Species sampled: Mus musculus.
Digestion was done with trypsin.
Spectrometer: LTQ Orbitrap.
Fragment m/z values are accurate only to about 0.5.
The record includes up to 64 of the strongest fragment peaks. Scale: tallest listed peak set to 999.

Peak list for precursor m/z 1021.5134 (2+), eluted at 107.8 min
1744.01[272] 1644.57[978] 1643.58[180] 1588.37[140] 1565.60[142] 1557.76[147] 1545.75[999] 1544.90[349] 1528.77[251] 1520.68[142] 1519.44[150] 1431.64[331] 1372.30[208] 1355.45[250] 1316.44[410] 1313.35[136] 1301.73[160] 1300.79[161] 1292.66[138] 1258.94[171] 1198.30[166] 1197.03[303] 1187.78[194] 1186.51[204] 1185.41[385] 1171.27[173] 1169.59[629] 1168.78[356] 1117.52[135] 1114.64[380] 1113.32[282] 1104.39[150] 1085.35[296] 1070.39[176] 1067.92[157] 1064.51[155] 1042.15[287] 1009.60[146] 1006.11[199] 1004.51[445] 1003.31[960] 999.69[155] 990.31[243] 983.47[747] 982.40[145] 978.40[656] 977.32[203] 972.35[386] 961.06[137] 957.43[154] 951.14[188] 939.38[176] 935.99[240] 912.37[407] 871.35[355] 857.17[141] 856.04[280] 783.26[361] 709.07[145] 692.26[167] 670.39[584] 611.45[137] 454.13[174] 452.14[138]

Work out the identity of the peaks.
1545.75	y13
1644.57	y14
983.47	y9
1169.59	y10
670.39	y6
1316.44	y11
912.37	y8
783.26	y7
1431.64	y12
1744.01	y15
454.13	y4
611.45	b6

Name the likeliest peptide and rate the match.
LNAVVNDFWAEISESVDK(+6) (confidence 99%)

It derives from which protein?
26S proteasome non-ATPase regulatory subunit 1 (Psmd1, Q3TXS7), residues 27 to 44.

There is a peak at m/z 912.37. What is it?
The identity of the m/z 912.37 peak is y8: the last 8 residues (EISESVDK), charge 1+.

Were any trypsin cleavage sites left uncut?
No.